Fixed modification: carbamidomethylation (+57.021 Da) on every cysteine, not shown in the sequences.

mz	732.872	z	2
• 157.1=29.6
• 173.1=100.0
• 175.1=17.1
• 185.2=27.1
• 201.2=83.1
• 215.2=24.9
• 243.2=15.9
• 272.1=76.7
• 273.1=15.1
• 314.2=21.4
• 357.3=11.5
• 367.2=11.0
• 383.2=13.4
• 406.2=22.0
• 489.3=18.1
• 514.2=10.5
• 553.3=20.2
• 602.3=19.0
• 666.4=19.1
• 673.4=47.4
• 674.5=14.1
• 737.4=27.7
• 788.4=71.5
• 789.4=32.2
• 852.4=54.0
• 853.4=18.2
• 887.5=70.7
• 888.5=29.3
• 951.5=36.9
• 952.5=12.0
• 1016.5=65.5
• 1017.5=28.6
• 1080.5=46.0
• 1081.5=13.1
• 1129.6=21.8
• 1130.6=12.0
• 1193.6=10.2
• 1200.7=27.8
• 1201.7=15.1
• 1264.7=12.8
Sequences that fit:
#1 SIALEVDALM(ox)SGSR | very high
Elemental formula: C60H105N17O23S | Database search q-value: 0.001
Fragment assignments: 173.1 a2, 201.2 b2, 272.1 b3, 852.4 y8, 1080.5 y10, 951.5 y9, 157.1 y1-H2O, 737.4 y7, 406.2 y4, 553.3 y5, 666.4 y6, 853.4 y8 M+1, 175.1 y1, 1081.5 y10 M+1, 1264.7 y12, 952.5 y9 M+1, 357.3 a4, 367.2 b4-H2O, 514.2 b5, 1193.6 y11

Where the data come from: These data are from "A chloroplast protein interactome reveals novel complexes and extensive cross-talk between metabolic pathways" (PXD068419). organism=Chlamydomonas reinhardtii. Sample details: material: cells; genotype: expressing Venus-3xFLAG-tagged chloroplast protein; treatment: anti-FLAG affinity purification; medium: TP medium, air bubbling, 150 umol photons m-2 s-1 light; extract: FLAG pull-down eluate, in-gel tryptic digest. The protein sample was treated with trypsin for digestion. The instrument was Orbitrap Fusion Lumos. Fragment tolerance: 0.5 m/z.